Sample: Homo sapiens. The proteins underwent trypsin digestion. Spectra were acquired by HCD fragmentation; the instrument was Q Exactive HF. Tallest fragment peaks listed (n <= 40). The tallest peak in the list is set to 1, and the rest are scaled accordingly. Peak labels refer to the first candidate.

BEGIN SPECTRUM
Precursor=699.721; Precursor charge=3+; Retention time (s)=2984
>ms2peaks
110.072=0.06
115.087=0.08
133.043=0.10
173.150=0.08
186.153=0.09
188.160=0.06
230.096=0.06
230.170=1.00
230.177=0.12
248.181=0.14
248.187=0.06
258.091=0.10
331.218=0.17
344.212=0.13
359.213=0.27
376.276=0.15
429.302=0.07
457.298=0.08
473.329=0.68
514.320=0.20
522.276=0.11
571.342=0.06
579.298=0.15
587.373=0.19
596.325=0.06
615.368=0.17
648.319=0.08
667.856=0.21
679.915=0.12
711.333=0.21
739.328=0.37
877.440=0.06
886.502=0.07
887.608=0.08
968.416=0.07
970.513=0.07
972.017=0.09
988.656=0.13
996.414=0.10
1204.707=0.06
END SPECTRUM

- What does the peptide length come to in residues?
  It has 12 residues.

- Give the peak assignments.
  imm(C(cam)): 133.043
cleaved tag: 230.170
a1: 331.218
b1: 359.213
y1: 376.276
y2: 473.329
b2: 522.276
b3: 579.298
y8++: 679.915
a4: 711.333
b4: 739.328
internal PC[Carbamidomethyl]ITGK[TMT6plex]: 886.502
y4: 887.608
a6: 968.416
y5: 988.656
b6: 996.414

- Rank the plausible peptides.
  [TMT6plex]-EYGC[Carbamidomethyl]PC[Carbamidomethyl]ITGK[TMT6plex]PK[TMT6plex]
ID confidence: 0.99